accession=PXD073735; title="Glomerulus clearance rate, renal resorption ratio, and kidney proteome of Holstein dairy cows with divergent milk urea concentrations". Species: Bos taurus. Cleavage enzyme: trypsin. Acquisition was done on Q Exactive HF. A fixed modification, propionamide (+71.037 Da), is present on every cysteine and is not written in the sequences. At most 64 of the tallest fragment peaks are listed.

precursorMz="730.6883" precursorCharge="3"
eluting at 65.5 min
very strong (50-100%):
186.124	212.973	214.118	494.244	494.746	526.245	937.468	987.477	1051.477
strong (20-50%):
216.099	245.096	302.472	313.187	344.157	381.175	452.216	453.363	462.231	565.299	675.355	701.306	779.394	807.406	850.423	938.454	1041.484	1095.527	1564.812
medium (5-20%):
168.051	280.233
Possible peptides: {"NVVSQFVSSM[Oxidation]SASADVLAM[Oxidation]SK": "confident, 99%"}
Formula: C91H152N24O34S2 | Calculated mass: 2189.0344 Da | Mass error: +3.9 ppm | Intensity explained: 47% | Bonds covered: 10 of 20 | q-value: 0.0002 | Measured neutral mass: 2189.043 Da | Residues the ladder does not order: N1-V2, S4-F6, V7-M10, S11-A12, D15-V16, M19-K21
What each peak is:
- a2, 186.12
- b2, 214.12
- internal SQ, 216.10
- b3, 313.19
- y3, 381.18
- y4, 452.22
- internal VSQF, 462.23
- y5, 565.30
- b6, 675.36
- y7, 779.39
- y8, 850.42
- y9, 937.47
- b10, 1095.53